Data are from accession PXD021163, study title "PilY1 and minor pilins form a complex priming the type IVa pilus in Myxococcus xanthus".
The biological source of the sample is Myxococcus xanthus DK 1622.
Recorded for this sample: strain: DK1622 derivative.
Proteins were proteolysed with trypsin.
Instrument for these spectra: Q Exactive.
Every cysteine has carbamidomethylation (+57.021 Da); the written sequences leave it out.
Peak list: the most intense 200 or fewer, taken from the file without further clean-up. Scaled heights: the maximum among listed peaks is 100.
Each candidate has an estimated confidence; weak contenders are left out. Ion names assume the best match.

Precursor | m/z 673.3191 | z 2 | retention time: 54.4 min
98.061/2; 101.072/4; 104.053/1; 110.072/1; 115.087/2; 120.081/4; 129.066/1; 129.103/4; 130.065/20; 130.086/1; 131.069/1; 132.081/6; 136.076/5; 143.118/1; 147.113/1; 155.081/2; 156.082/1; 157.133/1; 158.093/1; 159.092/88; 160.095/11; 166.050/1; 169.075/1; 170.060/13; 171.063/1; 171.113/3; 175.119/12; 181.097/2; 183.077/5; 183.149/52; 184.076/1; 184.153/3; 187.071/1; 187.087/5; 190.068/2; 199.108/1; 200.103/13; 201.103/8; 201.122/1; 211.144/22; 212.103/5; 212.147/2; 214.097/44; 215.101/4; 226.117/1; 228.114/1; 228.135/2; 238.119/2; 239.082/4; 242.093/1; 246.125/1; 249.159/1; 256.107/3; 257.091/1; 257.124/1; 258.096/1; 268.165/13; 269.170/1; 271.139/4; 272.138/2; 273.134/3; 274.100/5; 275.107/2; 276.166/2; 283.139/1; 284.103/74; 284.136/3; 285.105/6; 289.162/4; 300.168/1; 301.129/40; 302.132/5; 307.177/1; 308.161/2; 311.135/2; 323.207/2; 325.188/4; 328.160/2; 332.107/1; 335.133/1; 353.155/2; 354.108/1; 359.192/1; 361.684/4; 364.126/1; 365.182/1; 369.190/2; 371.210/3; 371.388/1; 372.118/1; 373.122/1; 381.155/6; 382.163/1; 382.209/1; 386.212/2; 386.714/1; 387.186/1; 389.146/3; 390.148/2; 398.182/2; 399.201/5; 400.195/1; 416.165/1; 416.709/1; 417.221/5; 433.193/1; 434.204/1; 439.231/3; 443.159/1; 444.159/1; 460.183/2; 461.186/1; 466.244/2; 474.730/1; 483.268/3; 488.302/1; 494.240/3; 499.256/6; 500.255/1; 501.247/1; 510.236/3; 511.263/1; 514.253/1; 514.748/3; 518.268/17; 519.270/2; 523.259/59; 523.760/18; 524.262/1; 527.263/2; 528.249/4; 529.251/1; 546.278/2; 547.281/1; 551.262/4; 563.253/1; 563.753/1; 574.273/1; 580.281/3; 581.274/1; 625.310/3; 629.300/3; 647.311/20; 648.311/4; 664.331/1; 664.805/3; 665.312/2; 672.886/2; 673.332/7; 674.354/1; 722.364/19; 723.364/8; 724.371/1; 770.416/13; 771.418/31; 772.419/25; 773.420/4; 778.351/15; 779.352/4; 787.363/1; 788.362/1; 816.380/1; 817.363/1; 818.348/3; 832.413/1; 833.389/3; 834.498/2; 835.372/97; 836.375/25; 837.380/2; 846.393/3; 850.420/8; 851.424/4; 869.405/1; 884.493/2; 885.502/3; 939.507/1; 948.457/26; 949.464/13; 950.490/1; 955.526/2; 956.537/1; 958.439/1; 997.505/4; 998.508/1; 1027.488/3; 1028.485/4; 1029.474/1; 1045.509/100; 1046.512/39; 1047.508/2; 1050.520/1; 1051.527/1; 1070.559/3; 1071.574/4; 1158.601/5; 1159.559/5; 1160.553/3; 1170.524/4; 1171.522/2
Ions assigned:
- 175.119: y1
- 289.162: y2
- 417.221: y3
- 518.268: y4
- 647.311: y5
- 778.351: y6
- 835.372: y7
- 948.457: y8
- 474.730: y8++
- 1045.509: y9
- 523.259: y9++
- 1159.559: y10
- 580.281: y10++
- 301.129: b2
- 398.182: b3
- 511.263: b4
- 158.093: y1-NH3
- 272.138: y2-NH3
- 400.195: y3-NH3
- 500.255: y4-H2O
- 501.247: y4-NH3
- 629.300: y5-H2O
- 817.363: y7-H2O
- 818.348: y7-NH3
- 1028.485: y9-NH3
- 514.253: y9-H2O++
- 514.748: y9-NH3++
- 284.103: b2-NH3
- 381.155: b3-NH3
- 494.240: b4-NH3
- 551.262: b5-NH3
- 273.134: a2
- 483.268: a4
- 664.805: parent-NH3++
- 143.118: internal LG-CO
- 171.113: internal LG
- 183.149: internal PL-CO
- 211.144: internal PL
- 212.103: internal NP
- 268.165: internal PLG
- 325.188: internal NPL
- 382.209: internal NPLG
- 528.249: internal PLGME
- 101.072: imm Q
- 104.053: imm M
- 159.092: imm W
- 160.095: imm W iso1
- 184.153: internal PL-CO iso1
- 212.147: internal PL iso1
- 269.170: internal PLG iso1
- 285.105: b2-NH3 iso1
- 302.132: b2 iso1
- 382.163: b3-NH3 iso1
- 519.270: y4 iso1
- 523.760: y9++ iso1
- 524.262: y9++ iso2
- 529.251: internal PLGME iso1
- 648.311: y5 iso1
- 665.312: parent-NH3++ iso1
- 779.352: y6 iso1
- 836.375: y7 iso1
- 837.380: y7 iso2
- 949.464: y8 iso1
- 1046.512: y9 iso1
- 1047.508: y9 iso2
- 1160.553: y10 iso1
Best hit: WNPLGMETQNR
Probability: 0.99
Formula: C57H88N18O18S; Precursor error: -0.6 ppm; Share of listed intensity explained: 66%; Protein's organism: Myxococcus xanthus; Observed mass: 1344.624 Da; Residues the ladder does not order: none